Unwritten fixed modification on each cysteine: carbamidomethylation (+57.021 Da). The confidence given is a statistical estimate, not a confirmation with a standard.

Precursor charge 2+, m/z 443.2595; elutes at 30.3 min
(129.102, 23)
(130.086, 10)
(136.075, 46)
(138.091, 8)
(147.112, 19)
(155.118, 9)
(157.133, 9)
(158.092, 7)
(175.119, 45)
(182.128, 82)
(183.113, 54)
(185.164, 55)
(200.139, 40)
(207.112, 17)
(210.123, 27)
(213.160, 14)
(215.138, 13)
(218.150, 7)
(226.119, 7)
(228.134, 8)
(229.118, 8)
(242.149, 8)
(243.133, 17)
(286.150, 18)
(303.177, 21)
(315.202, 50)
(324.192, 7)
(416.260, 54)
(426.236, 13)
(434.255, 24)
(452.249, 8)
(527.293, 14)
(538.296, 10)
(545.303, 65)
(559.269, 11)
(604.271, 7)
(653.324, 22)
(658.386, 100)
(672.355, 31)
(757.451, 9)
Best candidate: QVLELQR
Estimated confidence: moderate
Not ruled out: QVLEIQR (very weak)
I/L variants: identical fragment masses.
Peak annotations, taking the likeliest candidate:
(129.102, 23) unknown
(130.086, 10) unknown
(136.075, 46) unknown
(138.091, 8) unknown
(147.112, 19) unknown
(155.118, 9) unknown
(157.133, 9) unknown
(158.092, 7) y1-17
(175.119, 45) y1
(182.128, 82) unknown
(183.113, 54) unknown
(185.164, 55) VL-28 internal
(200.139, 40) a2
(207.112, 17) unknown
(210.123, 27) b2-18
(213.160, 14) VL internal
(215.138, 13) LE-28 internal
(218.150, 7) unknown
(226.119, 7) unknown
(228.134, 8) b2
(229.118, 8) unknown
(242.149, 8) LQ internal
(243.133, 17) LE internal
(286.150, 18) y2-17
(303.177, 21) y2
(315.202, 50) unknown
(324.192, 7) b3-17
(416.260, 54) y3
(426.236, 13) unknown
(434.255, 24) parent-18^2+
(452.249, 8) b4-18
(527.293, 14) y4-18
(538.296, 10) unknown
(545.303, 65) y4
(559.269, 11) unknown
(604.271, 7) unknown
(653.324, 22) unknown
(658.386, 100) y5
(672.355, 31) unknown
(757.451, 9) y6

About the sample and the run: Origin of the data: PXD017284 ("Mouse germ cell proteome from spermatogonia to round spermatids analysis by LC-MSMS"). The analysed material came from Mus musculus. Conditions of this sample: material: male germ cells; time: round spermatids; fraction: fraction 1. The protease here was trypsin. Recorded with HCD fragmentation (instrument: Q Exactive HF).